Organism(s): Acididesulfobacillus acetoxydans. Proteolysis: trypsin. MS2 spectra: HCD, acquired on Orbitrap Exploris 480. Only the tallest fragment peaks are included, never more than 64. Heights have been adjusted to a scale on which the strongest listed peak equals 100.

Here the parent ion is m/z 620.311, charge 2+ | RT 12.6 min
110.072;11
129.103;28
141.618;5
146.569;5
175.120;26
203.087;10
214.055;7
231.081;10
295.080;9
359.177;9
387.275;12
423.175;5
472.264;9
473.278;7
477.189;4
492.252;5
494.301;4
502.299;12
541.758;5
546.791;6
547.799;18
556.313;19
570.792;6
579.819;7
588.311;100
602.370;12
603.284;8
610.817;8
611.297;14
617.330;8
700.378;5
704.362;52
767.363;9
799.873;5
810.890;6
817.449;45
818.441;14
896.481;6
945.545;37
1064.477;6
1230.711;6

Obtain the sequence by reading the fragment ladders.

Taking the precursor at m/z 620.311 with its charge of 2+, we get a neutral mass of 1238.607 Da.

The y ions, taken from the C-terminus, build up from water plus a proton (19.018):
y1 175.120: +156.102 = R
y3 387.275: +212.155 = a gap that may be L/I + V (this step gives no order)
y4 502.299: +115.024 = D
y5 617.330: +115.031 = D
y6 704.362: +87.032 = S
y7 817.449: +113.087 = L/I
y8 945.545: +128.096 = K
From the end of the y ladder to the whole peptide (MH+): 294.07 = perhaps M(+15.99) + M(+15.99)

Reading the b ions from the N-terminus, with a proton (1.007) as the start:
b2 295.080: +294.073 = perhaps M(+15.99) + M(+15.99)
b3 423.175: +128.095 = K

Together the steps give [294.073]KLSDD[212.155]R, with each open stretch written as its mass. L stands for leucine or isoleucine, which have the same mass.

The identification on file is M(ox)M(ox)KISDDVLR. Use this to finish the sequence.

294.073 Da is M(ox)M(ox), whose residues add up to 294.071.
212.155 Da is VL, whose residues add up to 212.152.
Whole peptide: calculated 1238.600 Da, measured 1238.607.

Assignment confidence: secure
Peak identities:
y1 175.12
y3 387.28
y4 502.30
y5 617.33
y6 704.36
y7 817.45
y8 945.55
y8²⁺ 473.28
y9²⁺ 546.79
b2 295.08
b3 423.18
b2-CH4SO 231.08
b3-CH4SO 359.18
b4-CH4SO 472.26
prec-CH4SO²⁺ 588.31